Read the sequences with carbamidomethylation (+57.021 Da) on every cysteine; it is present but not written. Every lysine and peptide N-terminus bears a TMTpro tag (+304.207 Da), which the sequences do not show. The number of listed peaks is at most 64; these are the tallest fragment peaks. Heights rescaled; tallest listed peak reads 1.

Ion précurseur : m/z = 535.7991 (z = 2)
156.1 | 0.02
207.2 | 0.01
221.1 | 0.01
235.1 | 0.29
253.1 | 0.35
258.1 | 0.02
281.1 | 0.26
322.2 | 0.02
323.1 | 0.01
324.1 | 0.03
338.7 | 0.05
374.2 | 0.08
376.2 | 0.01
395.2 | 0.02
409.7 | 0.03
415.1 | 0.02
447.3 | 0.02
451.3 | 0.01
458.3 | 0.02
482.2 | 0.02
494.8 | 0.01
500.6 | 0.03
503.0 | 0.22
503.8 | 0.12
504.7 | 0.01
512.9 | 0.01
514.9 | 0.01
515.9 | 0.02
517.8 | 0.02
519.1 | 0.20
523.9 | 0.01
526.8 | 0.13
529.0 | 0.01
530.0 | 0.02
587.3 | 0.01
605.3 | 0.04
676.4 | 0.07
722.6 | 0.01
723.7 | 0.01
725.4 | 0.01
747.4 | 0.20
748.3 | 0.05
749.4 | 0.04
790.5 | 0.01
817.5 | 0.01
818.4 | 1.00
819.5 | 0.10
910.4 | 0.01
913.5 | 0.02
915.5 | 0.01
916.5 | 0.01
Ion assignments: 156.1 y1, 235.1 y2-H2O, 253.1 y2, 324.1 y3, 526.8 prec-H2O^2, 605.3 b4, 676.4 b5, 747.4 b6, 748.3 b6+i, 818.4 b7, 819.5 b7+i
Putative peptide: AASAAAAPH
Confidence in the match: near certain
Runners-up: -
Modifications: only the fixed ones
Chemical formula: C40[13C]7H76N12[15N]2O14
Calculated monoisotopic mass: 1069.5841 Da
Precursor mass error: -0.4 ppm
Matched intensity: 61%
Bonds covered: 5 of 8
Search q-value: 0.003
Source protein: SLAIN motif-containing protein 1 (SLAIN1, Q8ND83)
Position in protein: 50-58
Stretches of unproven order: A1-A4

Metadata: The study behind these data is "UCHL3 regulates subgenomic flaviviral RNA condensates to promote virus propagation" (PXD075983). Source species: Homo sapiens. Biotin-labelled proteins captured on streptavidin magnetic beads, eluted by boiling, digested, TMT labelled, peptides fractionated; LC-MS/MS on Q Exactive Orbitrap. Sample conditions: strain: HEK293; material: streptavidin pulldown of cell lysate; extract: biotinylated proteins (BASU proximity labelling, streptavidin enrichment); mixed conditions: ZIKV sfRNA-BoxB or control RNA motif, Zika virus or mock infection. Digestion protease: trypsin. Fragment spectra were generated by CID and measured on Q Exactive HF. Fragment masses are of low resolution, good to about 0.5 m/z.